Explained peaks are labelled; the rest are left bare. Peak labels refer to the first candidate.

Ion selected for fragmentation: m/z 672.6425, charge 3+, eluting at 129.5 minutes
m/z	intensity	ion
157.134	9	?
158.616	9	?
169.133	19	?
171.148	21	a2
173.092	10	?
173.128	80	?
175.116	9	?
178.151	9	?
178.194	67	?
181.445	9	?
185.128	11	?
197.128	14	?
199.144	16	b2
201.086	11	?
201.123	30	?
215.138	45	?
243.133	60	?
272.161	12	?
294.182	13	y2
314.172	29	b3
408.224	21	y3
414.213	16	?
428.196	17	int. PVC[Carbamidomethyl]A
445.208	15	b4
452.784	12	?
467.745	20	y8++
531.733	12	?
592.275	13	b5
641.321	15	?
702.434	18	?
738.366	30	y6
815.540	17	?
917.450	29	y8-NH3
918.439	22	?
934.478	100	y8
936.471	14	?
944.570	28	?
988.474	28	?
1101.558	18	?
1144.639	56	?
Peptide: VVDMFGC[Carbamidomethyl]C[Carbamidomethyl]LPVC[Carbamidomethyl]AVNFK
Est. probability: 0.99
Chemical formula: C88H138N22O24S4
Mass error: -4.0 ppm
Explained intensity: 33%
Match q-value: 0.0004
Organism: Homo sapiens
Order not fixed by the main ion series: G6-L9, P10-V11, C12-V14, F16-K17

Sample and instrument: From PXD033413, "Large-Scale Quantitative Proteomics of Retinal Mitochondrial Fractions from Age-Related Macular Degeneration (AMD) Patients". The sample material stems from Homo sapiens. Sample details: material: retinal pigment epithelium, organelle-enriched fraction; clinical group: early AMD (Minnesota Grading System stage 2). The enzyme used for digestion was trypsin. Spectra from Orbitrap Fusion Lumos.